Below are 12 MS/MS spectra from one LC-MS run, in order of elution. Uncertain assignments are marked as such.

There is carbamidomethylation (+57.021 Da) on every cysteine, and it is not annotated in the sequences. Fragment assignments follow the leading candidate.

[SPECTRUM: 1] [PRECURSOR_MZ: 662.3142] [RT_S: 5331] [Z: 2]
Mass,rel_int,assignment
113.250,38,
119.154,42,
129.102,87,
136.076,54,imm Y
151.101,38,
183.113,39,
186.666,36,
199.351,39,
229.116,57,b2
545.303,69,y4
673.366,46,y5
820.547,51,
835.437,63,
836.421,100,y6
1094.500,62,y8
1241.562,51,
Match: LDEEYQQELR via the M+1 peak, 0.85; else anything else, 0.15
Elemental formula: C56H87N15O22
Calculated mass: 1321.6150 Da
Protein: MICOS complex subunit MIC60 (LOC112280180, A0A2K1KWC4)
Protein's organism: Physcomitrium patens

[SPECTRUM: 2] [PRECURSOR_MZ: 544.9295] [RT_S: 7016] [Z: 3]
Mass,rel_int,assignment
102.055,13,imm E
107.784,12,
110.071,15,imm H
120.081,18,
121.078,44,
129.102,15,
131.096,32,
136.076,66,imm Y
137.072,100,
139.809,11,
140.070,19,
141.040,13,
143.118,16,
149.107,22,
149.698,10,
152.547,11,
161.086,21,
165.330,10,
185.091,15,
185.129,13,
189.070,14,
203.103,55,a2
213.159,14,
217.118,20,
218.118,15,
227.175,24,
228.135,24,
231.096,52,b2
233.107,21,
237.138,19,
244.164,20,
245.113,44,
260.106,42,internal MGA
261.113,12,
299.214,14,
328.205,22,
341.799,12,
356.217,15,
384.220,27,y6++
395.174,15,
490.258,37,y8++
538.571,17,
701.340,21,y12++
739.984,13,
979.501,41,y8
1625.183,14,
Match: TEMGAYPDHWVVAR via the M+1 peak, 0.50; else anything else, 0.50

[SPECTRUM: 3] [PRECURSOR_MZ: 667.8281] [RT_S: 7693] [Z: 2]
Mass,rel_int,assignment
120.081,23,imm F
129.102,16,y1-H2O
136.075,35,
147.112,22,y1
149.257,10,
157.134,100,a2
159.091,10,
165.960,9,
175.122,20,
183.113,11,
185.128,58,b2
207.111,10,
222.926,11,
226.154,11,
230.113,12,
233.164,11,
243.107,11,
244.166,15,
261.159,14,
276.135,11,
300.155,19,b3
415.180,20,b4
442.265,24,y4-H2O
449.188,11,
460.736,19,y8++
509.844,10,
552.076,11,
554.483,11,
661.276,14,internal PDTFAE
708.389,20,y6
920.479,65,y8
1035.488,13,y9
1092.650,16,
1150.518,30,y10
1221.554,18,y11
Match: LADDPDTFAELK, 0.99
Elemental formula: C59H91N13O22
Calculated mass: 1333.6402 Da

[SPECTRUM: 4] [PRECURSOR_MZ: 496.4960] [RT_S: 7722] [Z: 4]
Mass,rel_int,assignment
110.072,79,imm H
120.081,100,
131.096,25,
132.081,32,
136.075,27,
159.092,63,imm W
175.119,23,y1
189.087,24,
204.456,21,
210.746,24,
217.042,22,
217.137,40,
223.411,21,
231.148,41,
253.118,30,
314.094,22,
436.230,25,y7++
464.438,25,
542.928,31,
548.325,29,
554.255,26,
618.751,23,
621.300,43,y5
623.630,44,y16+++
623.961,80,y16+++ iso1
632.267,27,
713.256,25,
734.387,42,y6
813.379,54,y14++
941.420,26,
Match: LGWEARPDEGHLDSMLR via the M+1 peak, 0.90
Elemental formula: C85H132N26O27S
Calculated mass: 1980.9476 Da
Protein: Aminopeptidase (LOC112296078, A9TQY2)
Protein's organism: Physcomitrium patens

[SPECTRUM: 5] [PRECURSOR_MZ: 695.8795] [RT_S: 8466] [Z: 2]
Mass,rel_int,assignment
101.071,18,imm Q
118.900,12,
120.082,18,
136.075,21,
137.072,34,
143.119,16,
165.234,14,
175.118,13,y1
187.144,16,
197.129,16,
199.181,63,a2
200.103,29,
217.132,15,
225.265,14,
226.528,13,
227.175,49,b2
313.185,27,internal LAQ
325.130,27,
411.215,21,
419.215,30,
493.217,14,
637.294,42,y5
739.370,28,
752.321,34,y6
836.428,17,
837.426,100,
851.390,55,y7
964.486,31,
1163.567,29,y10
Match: LLAQLVDTEMTR via the M+1 peak, 0.99
Elemental formula: C59H104N16O20S
Calculated mass: 1388.7334 Da
Protein: Probable ATP-dependent 6-phosphofructokinase (LOC112274296, A9T573)
Protein's organism: Physcomitrium patens

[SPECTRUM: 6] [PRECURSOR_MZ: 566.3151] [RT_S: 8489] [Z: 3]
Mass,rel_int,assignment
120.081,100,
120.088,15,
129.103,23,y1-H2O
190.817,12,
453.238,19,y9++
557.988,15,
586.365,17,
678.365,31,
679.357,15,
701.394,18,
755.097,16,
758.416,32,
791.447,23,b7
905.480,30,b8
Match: LPSSHLRNTGRSGSVK via the M+1 peak, 0.50; else anything else, 0.50

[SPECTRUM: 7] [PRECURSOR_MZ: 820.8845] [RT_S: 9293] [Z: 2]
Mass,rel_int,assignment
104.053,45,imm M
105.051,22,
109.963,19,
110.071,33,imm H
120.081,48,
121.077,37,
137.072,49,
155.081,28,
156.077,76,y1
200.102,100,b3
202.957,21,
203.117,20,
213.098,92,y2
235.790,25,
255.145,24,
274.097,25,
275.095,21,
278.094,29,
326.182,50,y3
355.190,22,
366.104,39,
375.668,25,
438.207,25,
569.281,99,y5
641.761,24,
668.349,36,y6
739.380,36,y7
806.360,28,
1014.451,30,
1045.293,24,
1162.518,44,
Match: AGAMDNGDGIAVGWLGH, 0.90
Elemental formula: C70H105N21O23S
Calculated mass: 1639.7413 Da
Protein: Photosystem II CP47 reaction center protein (psbB, Q6YXM8)
Protein's organism: Physcomitrium patens

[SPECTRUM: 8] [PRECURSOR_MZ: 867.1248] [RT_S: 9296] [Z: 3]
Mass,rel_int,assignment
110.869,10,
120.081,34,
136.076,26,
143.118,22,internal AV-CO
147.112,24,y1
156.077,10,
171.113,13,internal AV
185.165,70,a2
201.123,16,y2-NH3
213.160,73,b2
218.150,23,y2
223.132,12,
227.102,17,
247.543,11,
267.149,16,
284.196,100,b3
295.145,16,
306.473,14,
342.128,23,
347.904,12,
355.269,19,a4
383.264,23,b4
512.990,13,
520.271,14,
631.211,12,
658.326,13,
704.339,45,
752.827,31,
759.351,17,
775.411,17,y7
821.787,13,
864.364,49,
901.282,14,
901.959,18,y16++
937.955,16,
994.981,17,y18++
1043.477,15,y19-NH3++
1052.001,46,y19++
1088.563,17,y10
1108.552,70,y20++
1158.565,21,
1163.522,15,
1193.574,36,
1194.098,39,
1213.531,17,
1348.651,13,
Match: VLAVLNDASCRDPVEALTVEEVAK via the M+1 peak, 0.90
Elemental formula: C111H188N30O39S
Calculated mass: 2597.3371 Da
Protein: Glucose-6-phosphate isomerase (LOC112278436, A0A2K1IAL8)
Protein's organism: Physcomitrium patens

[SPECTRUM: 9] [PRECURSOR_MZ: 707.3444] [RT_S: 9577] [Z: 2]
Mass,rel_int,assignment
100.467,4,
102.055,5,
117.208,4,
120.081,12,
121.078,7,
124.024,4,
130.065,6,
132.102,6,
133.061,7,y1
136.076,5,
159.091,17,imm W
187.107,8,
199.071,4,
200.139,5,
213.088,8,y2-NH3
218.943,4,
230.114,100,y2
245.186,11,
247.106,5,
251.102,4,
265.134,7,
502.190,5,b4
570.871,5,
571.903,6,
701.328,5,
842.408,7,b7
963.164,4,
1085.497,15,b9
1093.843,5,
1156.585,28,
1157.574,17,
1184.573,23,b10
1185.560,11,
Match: DRDDILNWGVPN, 0.90
Elemental formula: C61H92N18O21
Calculated mass: 1412.6684 Da
Protein: Pyruvate kinase (PHYPA_031193, A0A2K1I9U4)
Protein's organism: Physcomitrium patens

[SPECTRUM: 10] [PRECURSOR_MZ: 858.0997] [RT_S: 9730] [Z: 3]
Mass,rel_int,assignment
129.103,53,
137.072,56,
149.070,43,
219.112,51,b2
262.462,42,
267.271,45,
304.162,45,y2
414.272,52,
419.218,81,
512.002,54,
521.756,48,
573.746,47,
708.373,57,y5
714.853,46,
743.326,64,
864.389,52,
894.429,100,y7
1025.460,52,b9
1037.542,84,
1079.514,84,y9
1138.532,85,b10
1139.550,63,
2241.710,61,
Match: AFYGKEEAEIIGLANAGEYLQER via the M+1 peak, 0.90
Elemental formula: C115H175N29O38
Calculated mass: 2570.2653 Da
Protein: Uncharacterized protein (LOC112278401, A9RAW3)
Protein's organism: Physcomitrium patens

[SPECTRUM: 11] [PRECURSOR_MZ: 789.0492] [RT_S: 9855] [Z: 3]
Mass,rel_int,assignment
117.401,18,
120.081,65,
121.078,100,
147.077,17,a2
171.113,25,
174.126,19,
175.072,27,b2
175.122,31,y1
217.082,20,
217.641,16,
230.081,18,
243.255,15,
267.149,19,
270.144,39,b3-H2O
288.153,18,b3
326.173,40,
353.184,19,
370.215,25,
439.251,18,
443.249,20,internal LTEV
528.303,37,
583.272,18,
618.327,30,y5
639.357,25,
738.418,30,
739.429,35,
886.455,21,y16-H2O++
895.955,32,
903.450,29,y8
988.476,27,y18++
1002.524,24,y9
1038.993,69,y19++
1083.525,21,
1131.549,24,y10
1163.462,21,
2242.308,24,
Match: SSITDASLEDLTEVIGDEDKAR via the M+1 peak, 0.90
Elemental formula: C97H162N26O42
Calculated mass: 2363.1340 Da
Protein: Nucleolar protein 56 (LOC112293418, A9RLI9)
Protein's organism: Physcomitrium patens

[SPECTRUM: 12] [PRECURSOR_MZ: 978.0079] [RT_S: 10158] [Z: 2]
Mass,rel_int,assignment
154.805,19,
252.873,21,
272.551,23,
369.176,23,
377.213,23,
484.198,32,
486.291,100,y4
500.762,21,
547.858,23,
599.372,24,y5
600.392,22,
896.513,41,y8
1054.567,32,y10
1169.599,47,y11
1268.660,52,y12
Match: EDGLASIVDASPAELPLEK via the M+1 peak, 0.90
Elemental formula: C85H140N20O32
Calculated mass: 1952.9943 Da
Protein: ER membrane protein complex subunit 1 (LOC112276735, A9SFI2)
Protein's organism: Physcomitrium patens

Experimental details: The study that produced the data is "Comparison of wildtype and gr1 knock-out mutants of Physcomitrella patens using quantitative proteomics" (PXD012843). The sample analysed here came from Physcomitrium patens. Experimental condition: material: protonema; treatment: high light; time: 1 h; mixed genotypes: wild type background (plastid roGFP2 sensor line) and gr1 knockout. Digestion of the proteins employed trypsin. Fragmentation by HCD; spectra measured on Q Exactive.